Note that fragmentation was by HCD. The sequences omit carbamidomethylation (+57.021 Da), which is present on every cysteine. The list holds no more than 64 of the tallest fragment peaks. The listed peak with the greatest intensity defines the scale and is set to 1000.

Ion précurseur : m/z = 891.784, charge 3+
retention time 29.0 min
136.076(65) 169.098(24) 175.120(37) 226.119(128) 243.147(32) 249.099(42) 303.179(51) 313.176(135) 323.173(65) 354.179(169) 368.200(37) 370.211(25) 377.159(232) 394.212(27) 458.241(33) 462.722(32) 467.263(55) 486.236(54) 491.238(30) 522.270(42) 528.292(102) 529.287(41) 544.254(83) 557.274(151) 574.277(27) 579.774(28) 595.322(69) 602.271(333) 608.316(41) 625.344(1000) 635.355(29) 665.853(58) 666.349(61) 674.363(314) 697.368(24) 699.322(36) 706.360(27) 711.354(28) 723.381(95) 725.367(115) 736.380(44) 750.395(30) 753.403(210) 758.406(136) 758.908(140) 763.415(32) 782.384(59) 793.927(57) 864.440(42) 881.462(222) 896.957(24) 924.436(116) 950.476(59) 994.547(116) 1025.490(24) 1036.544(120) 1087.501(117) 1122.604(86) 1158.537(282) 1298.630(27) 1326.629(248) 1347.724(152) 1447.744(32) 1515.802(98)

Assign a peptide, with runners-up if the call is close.
  (-17.03)-QHQPQPPQYAPAPQQLQQPPQQR: almost certain, 99%

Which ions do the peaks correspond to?
136.076 is immonium Y, 169.098 is AP internal, 175.120 is y1, 226.119 is QP internal, 249.099 is b2, 303.179 is y2, 313.176 is y5(2+), 323.173 is PQP internal, 354.179 is QPQ internal, 370.211 is QQL internal, 377.159 is b3, 394.212 is PAPQ internal, 462.722 is b8(2+), 467.263 is PQQL internal, 486.236 is PPQY internal, 491.238 is HQPQ internal, 522.270 is PAPQQ internal, 528.292 is y4, 544.254 is b9(2+), 557.274 is PPQYA internal, 574.277 is a5, 579.774 is b10(2+), 595.322 is PQQLQ internal, 602.271 is b5, 608.316 is y5-NH3, 625.344 is y5, 635.355 is PAPQQL internal, 665.853 is y11-NH3(2+), 666.349 is y11-NH3(2+) iso1, 674.363 is y11(2+), 699.322 is b6, 711.354 is PQPPQY internal, 723.381 is PQQLQQ internal, 736.380 is y6-NH3, 753.403 is y6, 758.406 is y13(2+), 758.908 is y13(2+) iso1, 793.927 is y14(2+), 864.440 is y7-NH3, 881.462 is y7, 924.436 is b8, 994.547 is y8, 1036.544 is y18(2+), 1087.501 is b9, 1122.604 is y9, 1158.537 is b10, 1298.630 is a12, 1326.629 is b12, 1347.724 is y11, 1515.802 is y13